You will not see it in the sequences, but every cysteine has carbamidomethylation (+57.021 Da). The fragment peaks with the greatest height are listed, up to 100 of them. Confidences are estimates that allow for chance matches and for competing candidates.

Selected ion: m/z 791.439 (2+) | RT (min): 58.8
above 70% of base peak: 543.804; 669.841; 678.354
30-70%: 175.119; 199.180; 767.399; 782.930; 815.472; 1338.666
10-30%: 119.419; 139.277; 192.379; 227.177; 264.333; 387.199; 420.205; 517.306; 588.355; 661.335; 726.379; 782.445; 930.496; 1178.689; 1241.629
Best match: LLPGDRDNLAIQTR 0.99
Calculated mass: 1580.8635 Da
From protein: Insulin-like growth factor-binding protein 7 (IGFBP7, Q16270)
Position in protein: 208-221
Organism: Homo sapiens
Observed mass: 1580.863 Da
Cleavage: one end was not made by the enzyme
Order not shown by the fragments: P3-D5, N8-L9, I11-T13
Labelled peaks: 175.119 y1, 199.180 a2, 227.177 b2, 387.199 y3-17, 517.306 y4, 543.804 y9^2, 588.355 y5, 669.841 y12-17^2, 678.354 y12^2, 726.379 y13-17^2, 767.399 b7, 782.445 precursor-18^2, 782.930 precursor-17^2, 815.472 y7, 930.496 y8, 1241.629 y11-17, 1338.666 y12-17

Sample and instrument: Sample origin: Homo sapiens. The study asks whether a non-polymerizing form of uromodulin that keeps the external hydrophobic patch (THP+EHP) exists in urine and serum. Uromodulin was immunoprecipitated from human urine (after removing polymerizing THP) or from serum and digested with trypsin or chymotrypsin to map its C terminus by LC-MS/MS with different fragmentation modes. Experimental condition: material: urine; method: Orbitrap Exploris 480, FAIMS 3 compensation voltages, 180 min gradient. The protein sample was treated with trypsin for digestion. The experiment used HCD for fragmentation.